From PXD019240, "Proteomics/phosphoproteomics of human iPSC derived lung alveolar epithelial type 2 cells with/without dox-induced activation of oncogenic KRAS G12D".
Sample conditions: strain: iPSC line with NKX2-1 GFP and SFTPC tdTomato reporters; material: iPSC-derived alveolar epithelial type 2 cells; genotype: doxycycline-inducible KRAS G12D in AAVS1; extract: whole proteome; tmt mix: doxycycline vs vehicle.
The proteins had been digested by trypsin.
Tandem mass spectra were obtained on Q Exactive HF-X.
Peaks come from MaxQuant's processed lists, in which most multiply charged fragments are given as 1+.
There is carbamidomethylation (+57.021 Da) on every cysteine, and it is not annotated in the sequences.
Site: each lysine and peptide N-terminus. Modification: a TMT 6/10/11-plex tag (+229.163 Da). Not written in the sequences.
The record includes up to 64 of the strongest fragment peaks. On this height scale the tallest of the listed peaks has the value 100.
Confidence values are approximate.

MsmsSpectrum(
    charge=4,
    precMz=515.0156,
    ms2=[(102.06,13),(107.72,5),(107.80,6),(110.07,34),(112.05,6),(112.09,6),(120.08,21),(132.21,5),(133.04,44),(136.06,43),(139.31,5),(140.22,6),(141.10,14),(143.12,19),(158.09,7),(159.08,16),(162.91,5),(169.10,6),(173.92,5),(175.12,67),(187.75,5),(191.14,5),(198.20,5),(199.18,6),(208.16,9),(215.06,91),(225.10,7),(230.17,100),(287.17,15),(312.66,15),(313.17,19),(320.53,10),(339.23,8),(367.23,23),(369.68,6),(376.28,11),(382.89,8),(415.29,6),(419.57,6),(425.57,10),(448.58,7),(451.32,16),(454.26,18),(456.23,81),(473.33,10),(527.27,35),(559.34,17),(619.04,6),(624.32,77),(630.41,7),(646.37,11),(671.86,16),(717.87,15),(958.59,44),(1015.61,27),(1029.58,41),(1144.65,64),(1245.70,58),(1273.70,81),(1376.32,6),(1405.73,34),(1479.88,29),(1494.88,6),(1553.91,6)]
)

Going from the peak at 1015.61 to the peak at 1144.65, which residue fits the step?
The separation is 129.04, consistent with glutamate (E) at residue mass 129.04.

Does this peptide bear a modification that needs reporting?
Modifications to report: none.

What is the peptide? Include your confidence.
{"HSFKGEECPAGSHR": "99%"}

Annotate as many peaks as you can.
y1 (175.12), y4 (456.23), y5 (527.27), y6 (624.32), y6++ (312.66), b1 (367.23), b2 (454.26), b4 (958.59), b5 (1015.61), b6 (1144.65), b7 (1273.70), y1-NH3 (158.09), a1 (339.23), a7 (1245.70), int PA-CO (141.10), int PA (169.10), int SH (225.10), int KG (415.29), immonium E (102.06), immonium H (110.07), immonium R-NH3 (112.09), immonium F (120.08), immonium C(cam) (133.04), tag ion (230.17)